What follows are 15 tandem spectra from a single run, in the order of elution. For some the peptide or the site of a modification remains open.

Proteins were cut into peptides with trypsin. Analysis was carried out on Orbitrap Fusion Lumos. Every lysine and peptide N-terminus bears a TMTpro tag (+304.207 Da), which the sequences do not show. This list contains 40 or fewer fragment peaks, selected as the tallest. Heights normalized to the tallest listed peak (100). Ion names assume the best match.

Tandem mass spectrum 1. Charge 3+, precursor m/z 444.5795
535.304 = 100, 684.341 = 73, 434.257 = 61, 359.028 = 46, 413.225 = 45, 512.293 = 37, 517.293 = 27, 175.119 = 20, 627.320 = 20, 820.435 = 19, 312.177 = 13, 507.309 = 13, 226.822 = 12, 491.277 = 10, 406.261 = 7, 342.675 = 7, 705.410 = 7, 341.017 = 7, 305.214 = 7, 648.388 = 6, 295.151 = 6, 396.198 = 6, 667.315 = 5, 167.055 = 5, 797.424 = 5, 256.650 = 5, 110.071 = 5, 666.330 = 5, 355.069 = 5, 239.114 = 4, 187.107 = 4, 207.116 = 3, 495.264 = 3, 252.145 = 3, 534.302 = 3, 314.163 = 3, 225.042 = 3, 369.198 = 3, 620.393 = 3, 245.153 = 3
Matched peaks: 110.071 (Imm-H), 175.119 (y1), 207.116 (y3^2), 239.114 (internal TH), 256.650 (y4^2), 295.151 (y2-NH3), 305.214 (intact tag), 312.177 (y2), 314.163 (y5^2), 342.675 (y6^2), 396.198 (y3-NH3), 406.261 (a1), 413.225 (y3), 434.257 (b1), 495.264 (y4-NH3), 507.309 (a2), 512.293 (y4), 517.293 (b2-H2O), 535.304 (b2), 620.393 (a3), 627.320 (y5), 648.388 (b3), 666.330 (y6-H2O), 667.315 (y6-NH3), 684.341 (y6), 705.410 (b4), 797.424 (y7), 820.435 (b5)
Best candidate: ETLGDVTHR
Certainty: 0.99
Modified residues: only the fixed ones
Error: +0.1 ppm
Matched intensity: 83%
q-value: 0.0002

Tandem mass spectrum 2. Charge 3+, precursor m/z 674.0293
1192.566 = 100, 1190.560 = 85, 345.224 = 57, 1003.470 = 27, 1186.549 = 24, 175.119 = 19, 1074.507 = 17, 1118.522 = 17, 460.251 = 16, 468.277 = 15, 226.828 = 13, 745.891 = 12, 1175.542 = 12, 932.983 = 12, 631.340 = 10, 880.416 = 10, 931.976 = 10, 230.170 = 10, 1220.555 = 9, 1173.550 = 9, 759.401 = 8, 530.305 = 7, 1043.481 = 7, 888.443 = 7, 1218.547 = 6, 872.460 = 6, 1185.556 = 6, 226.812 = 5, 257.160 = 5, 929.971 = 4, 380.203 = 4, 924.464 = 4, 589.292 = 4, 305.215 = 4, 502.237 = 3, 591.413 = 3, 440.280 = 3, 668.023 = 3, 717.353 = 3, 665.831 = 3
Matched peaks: 175.119 (y1), 305.215 (intact tag), 530.305 (y5), 668.023 (precursor-H2O^3), 745.891 (b11^2), 872.460 (y9), 1186.549 (y12-NH3)
Best candidate: RQEVTTEGGLDVAGQR
Certainty: 0.60
Next best: something else, probability 0.40
Probably co-isolated: YYQEDAVR [z=2] - 345.224 (y3), 460.251 (y4), 589.292 (y5), 631.340 (b2), 717.353 (y6), 759.401 (b3), 880.416 (y7), 888.443 (b4), 1003.470 (b5), 1074.507 (b6)

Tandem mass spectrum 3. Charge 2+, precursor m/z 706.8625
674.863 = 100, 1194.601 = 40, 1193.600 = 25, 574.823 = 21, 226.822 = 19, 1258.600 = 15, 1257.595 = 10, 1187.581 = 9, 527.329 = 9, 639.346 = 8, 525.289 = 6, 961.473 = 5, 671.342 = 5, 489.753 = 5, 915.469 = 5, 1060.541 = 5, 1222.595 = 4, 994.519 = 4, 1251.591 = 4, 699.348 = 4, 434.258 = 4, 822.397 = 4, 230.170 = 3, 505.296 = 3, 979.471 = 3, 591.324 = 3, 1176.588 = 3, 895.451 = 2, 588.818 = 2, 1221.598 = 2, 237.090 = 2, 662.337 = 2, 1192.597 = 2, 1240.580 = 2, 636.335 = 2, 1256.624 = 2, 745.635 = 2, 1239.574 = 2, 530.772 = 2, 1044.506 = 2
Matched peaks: 237.090 (y2), 434.258 (b1), 489.753 (b6^2), 505.296 (b2), 527.329 (y5-CH4SO), 530.772 (b7-NH3^2), 588.818 (b8^2), 591.324 (y5), 636.335 (b3), 662.337 (b9^2), 674.863 (precursor-CH4SO^2), 822.397 (b5), 915.469 (y9-CH4SO), 961.473 (b6-NH3), 979.471 (y9), 1060.541 (b7-NH3)
Best candidate: EAMADRVVM[+15.9949]A
Certainty: 0.90
Modified residues: oxidation on M9
Error: -1.4 ppm
Matched intensity: 44%
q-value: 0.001

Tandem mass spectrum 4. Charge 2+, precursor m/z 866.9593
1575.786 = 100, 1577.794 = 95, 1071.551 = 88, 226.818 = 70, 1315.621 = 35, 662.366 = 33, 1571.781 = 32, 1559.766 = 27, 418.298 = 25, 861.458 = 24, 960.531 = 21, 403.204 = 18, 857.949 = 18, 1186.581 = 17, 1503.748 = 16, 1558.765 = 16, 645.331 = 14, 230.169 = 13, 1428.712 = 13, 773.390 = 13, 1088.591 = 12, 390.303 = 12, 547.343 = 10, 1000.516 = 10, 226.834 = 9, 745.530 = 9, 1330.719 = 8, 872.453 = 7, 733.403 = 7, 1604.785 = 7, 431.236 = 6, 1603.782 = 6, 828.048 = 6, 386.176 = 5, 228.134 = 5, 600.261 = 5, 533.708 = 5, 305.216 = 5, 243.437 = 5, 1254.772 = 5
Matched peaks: 228.134 (internal QV), 305.216 (intact tag), 386.176 (y3-NH3), 390.303 (a1), 403.204 (y3), 418.298 (b1), 547.343 (b2), 645.331 (y5), 662.366 (b3), 733.403 (b4), 773.390 (y6), 857.949 (precursor-H2O^2), 861.458 (b5), 872.453 (y7), 960.531 (b6), 1000.516 (y8), 1071.551 (y9), 1088.591 (b7), 1186.581 (y10), 1315.621 (y11), 1330.719 (b9)
Best candidate: LEDAQVQLENNR
Certainty: 0.99
Modified residues: only the fixed ones
Error: -2.1 ppm
Matched intensity: 47%
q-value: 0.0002

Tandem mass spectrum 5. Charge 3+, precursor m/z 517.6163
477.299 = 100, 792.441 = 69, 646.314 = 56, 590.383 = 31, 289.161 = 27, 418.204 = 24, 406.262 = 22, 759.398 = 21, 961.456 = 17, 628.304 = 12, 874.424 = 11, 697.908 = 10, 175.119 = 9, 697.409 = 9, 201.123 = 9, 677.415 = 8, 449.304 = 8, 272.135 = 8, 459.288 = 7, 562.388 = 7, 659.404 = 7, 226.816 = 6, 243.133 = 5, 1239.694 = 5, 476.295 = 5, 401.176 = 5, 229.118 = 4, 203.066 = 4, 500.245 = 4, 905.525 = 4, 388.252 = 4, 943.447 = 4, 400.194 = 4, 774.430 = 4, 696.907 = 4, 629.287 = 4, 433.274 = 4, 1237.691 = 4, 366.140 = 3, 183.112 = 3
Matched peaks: 175.119 (y1), 183.112 (internal IS-H2O), 201.123 (internal IS), 203.066 (internal SD), 229.118 (internal DL), 243.133 (internal LE), 272.135 (y2-NH3), 289.161 (y2), 400.194 (y3-H2O), 401.176 (y3-NH3), 406.262 (b1), 418.204 (y3), 449.304 (a2), 459.288 (b2-H2O), 477.299 (b2), 500.245 (y4-NH3), 562.388 (a3), 590.383 (b3), 628.304 (y5-H2O), 629.287 (y5-NH3), 646.314 (y5), 659.404 (b4-H2O), 677.415 (b4), 759.398 (y6), 774.430 (b5-H2O), 792.441 (b5), 874.424 (y7), 905.525 (b6), 943.447 (y8-H2O), 961.456 (y8)
Best candidate: TAISDLEVENR
Certainty: 0.99
Modified residues: only the fixed ones
Error: -0.1 ppm
Matched intensity: 90%
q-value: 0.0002

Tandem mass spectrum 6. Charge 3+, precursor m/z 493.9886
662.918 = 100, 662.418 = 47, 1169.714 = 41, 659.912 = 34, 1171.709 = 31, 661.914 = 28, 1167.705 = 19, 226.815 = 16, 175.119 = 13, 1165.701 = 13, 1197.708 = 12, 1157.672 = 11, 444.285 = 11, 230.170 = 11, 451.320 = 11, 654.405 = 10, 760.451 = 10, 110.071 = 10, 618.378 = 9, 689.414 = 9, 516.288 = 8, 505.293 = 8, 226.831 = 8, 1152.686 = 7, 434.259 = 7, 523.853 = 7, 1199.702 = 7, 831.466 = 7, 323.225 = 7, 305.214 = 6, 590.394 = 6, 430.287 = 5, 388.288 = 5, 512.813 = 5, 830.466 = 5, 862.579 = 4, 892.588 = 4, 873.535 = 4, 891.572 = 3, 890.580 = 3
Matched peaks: 175.119 (y1), 305.214 (intact tag), 434.259 (b1), 505.293 (b2), 523.853 (y7^2), 618.378 (b3), 689.414 (b4), 760.451 (b5), 862.579 (y5), 873.535 (b6)
Best candidate: EALAALKR
Certainty: 0.90
Modified residues: only the fixed ones
Error: +0.7 ppm
Matched intensity: 14%
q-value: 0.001

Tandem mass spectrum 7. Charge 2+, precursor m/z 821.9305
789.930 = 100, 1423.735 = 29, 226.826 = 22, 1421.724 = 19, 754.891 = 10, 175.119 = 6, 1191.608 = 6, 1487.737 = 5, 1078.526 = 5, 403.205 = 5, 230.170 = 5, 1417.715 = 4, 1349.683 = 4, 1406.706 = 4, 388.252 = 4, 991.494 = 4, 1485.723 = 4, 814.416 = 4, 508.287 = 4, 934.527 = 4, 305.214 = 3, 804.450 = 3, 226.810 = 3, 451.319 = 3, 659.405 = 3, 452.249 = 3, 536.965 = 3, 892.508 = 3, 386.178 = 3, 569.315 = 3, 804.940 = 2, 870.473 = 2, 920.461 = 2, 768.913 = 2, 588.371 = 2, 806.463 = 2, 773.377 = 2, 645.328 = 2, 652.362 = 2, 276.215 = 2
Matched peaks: 175.119 (y1), 305.214 (intact tag), 386.178 (y3-NH3), 403.205 (y3), 452.249 (b1), 588.371 (b3-CH4SO), 645.328 (y5), 652.362 (b3), 659.405 (b4-CH4SO), 789.930 (precursor-CH4SO^2), 870.473 (b5), 920.461 (y7), 934.527 (b6-CH4SO), 991.494 (y8), 1078.526 (y9), 1191.608 (y10)
Best candidate: M[+15.9949]LSAFQLENNR
Certainty: 0.90
Modified residues: oxidation on M1
Error: -0.3 ppm
Matched intensity: 51%
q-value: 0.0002

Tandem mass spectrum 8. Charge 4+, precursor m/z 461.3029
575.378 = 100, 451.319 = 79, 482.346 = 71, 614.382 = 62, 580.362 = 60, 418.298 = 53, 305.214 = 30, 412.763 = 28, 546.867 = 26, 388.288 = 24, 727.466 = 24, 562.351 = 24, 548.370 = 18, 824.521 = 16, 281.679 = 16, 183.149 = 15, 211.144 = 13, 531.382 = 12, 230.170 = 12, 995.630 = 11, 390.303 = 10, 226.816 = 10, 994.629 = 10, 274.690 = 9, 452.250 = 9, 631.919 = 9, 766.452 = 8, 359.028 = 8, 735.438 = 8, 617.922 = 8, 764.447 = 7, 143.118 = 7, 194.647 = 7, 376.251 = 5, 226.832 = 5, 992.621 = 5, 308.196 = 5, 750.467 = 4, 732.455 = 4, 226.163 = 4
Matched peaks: 226.163 (y1^2), 281.679 (y2-H2O^2), 305.214 (intact tag), 390.303 (a1), 418.298 (b1), 451.319 (y1), 482.346 (b3^2), 531.382 (b2), 546.867 (b4^2), 562.351 (y2-H2O), 575.378 (b5^2), 580.362 (y2), 631.919 (b6^2), 732.455 (y4-H2O), 750.467 (y4)
Best candidate: ILKEGIEK
Certainty: 0.99
Modified residues: only the fixed ones
Error: +0.9 ppm
Matched intensity: 60%
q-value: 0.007

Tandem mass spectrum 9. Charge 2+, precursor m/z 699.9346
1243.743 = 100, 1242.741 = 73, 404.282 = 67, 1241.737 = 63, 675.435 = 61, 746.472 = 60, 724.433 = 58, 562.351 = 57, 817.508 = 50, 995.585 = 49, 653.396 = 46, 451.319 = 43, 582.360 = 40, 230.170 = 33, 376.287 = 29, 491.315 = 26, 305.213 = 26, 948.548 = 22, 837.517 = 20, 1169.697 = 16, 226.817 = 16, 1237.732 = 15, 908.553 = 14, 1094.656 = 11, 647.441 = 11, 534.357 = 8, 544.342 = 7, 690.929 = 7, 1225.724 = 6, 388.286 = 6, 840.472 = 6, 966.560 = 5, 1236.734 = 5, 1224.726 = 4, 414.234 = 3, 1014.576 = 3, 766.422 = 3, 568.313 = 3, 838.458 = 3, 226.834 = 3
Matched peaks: 305.213 (intact tag), 376.287 (a1), 404.282 (b1), 451.319 (y1), 491.315 (b2), 534.357 (a3), 544.342 (b3-H2O), 562.351 (b3), 582.360 (y2), 647.441 (a4), 653.396 (y3), 675.435 (b4), 690.929 (precursor-H2O^2), 724.433 (y4), 746.472 (b5), 817.508 (b6), 837.517 (y5), 908.553 (y6), 948.548 (b7), 995.585 (y7)
Best candidate: VSAIAAMK
Certainty: 0.99
Modified residues: only the fixed ones
Error: -1.1 ppm
Matched intensity: 65%
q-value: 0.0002

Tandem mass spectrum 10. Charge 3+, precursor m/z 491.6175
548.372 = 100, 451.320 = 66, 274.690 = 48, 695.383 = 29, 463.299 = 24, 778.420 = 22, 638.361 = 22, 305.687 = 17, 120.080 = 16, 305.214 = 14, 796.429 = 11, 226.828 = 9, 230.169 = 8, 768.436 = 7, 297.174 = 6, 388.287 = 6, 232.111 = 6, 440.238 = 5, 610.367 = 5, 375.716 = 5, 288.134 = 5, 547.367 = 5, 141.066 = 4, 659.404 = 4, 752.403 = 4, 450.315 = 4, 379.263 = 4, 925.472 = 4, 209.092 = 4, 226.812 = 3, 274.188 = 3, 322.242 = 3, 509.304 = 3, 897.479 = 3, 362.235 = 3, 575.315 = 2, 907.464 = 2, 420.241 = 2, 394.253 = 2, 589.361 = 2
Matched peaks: 120.080 (Imm-F), 274.690 (y2^2), 305.214 (intact tag), 451.320 (y1), 463.299 (a1), 548.372 (y2), 610.367 (a2), 638.361 (b2), 659.404 (y3-H2O), 695.383 (b3), 768.436 (a4), 778.420 (b4-H2O), 796.429 (b4), 897.479 (a5), 907.464 (b5-H2O), 925.472 (b5)
Best candidate: WFGTEPK
Certainty: 0.98
Modified residues: only the fixed ones
Error: -0.9 ppm
Matched intensity: 77%
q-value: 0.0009

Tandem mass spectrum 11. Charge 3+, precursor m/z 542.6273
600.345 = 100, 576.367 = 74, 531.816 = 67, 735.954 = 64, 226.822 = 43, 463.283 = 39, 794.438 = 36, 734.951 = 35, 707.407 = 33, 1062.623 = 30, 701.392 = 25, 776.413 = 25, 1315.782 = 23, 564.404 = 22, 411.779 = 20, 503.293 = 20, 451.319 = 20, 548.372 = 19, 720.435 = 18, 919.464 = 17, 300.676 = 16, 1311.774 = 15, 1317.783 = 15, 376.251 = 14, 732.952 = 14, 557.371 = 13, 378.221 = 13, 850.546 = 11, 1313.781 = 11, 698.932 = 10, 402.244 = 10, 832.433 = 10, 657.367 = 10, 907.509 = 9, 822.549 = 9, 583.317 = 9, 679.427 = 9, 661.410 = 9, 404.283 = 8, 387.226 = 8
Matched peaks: 300.676 (y5^2), 376.251 (b1), 402.244 (y3), 463.283 (b2), 503.293 (y4), 548.372 (a3), 576.367 (b3), 583.317 (y5-NH3), 600.345 (y5), 701.392 (y6), 707.407 (b4), 794.438 (b5), 832.433 (y7), 919.464 (y8)
Best candidate: ASLMSMTPTLNR
Certainty: 0.99
Modified residues: only the fixed ones
Error: -0.0 ppm
Matched intensity: 44%
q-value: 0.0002

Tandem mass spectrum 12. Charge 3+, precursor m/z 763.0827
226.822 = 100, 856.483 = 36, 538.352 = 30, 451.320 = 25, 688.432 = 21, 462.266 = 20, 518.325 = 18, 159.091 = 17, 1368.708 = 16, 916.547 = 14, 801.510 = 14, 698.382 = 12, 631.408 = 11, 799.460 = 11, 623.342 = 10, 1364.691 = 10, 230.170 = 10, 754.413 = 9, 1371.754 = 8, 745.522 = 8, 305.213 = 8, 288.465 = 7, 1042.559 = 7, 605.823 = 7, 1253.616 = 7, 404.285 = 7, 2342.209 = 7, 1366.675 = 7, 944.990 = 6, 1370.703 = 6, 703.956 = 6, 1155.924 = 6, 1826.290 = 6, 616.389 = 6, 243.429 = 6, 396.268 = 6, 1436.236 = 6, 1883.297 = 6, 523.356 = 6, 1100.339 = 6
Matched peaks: 159.091 (Imm-W), 305.213 (intact tag), 404.285 (b1), 451.320 (y1), 518.325 (b2), 538.352 (y2), 631.408 (b3), 688.432 (b4), 799.460 (y5), 801.510 (b5), 856.483 (y6), 916.547 (b6), 1042.559 (y7)
Best candidate: VNLGLDNNTWGGGFSK
Certainty: 0.99
Modified residues: only the fixed ones
Error: +0.4 ppm
Matched intensity: 42%
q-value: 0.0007

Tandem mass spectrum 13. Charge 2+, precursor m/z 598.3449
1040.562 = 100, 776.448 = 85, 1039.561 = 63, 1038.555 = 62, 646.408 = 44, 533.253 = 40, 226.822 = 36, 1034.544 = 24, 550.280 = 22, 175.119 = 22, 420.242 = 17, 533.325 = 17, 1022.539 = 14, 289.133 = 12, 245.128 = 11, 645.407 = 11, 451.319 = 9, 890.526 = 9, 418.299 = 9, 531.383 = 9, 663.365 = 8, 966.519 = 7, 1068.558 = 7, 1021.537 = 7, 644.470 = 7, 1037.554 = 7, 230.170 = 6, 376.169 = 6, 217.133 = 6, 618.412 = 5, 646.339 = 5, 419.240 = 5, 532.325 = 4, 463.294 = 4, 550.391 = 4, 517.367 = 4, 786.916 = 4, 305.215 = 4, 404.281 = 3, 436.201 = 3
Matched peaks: 175.119 (y1), 289.133 (y2-NH3), 305.215 (intact tag), 376.169 (internal PFM), 420.242 (b1), 436.201 (y3-NH3), 533.253 (y4-NH3), 533.325 (b2), 550.280 (y4), 618.412 (a3), 646.339 (y5-NH3), 646.408 (b3), 663.365 (y5), 776.448 (y6), 890.526 (b5)
Best candidate: DLLPFMR
Certainty: 0.99
Modified residues: only the fixed ones
Error: -0.3 ppm
Matched intensity: 41%
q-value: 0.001

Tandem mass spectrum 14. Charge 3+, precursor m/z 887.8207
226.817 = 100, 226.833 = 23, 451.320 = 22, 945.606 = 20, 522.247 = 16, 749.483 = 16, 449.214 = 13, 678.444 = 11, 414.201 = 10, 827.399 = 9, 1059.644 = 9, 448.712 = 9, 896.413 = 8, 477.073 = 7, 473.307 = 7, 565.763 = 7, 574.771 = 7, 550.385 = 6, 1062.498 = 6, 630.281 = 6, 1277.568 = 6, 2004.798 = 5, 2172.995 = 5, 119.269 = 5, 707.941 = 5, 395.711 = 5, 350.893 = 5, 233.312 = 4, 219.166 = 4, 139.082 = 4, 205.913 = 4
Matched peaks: 451.320 (y1), 473.307 (y6^2), 550.385 (y2), 678.444 (y3), 749.483 (y4), 827.399 (b4), 896.413 (b5-H2O), 945.606 (y6), 1059.644 (y7), 1277.568 (b8)
Best candidate: M[+15.9949]EM[+15.9949]VSFSELVLNPVAQVK
Certainty: 0.90
Modified residues: oxidation on M1 and oxidation on M3
Error: -0.4 ppm
Matched intensity: 31%
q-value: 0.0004

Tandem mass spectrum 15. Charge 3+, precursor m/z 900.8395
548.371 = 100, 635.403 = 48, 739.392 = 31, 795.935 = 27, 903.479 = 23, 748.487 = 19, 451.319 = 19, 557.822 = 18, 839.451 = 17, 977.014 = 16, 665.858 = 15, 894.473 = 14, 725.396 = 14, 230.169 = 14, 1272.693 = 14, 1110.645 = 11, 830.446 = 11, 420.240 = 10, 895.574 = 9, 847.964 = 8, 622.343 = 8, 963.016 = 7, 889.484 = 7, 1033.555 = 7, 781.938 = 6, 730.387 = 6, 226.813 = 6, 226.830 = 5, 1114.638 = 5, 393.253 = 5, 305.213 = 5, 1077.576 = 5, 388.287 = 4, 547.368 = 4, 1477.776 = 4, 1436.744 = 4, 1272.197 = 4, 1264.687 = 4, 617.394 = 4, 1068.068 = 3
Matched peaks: 305.213 (intact tag), 420.240 (b1), 451.319 (y1), 548.371 (y2), 557.822 (b4^2), 617.394 (y3-H2O), 622.343 (b5^2), 635.403 (y3), 665.858 (b6^2), 730.387 (b7-H2O^2), 739.392 (b7^2), 748.487 (y4), 795.935 (b8^2), 830.446 (b9-H2O^2), 839.451 (b9^2), 894.473 (b10-H2O^2), 903.479 (b10^2), 977.014 (b11^2), 1033.555 (b12^2), 1068.068 (b13-H2O^2), 1110.645 (y7), 1114.638 (b4), 1477.776 (b7)
Best candidate: DFKDESFISQFLSPK
Certainty: 0.99
Modified residues: only the fixed ones
Error: -0.9 ppm
Matched intensity: 78%
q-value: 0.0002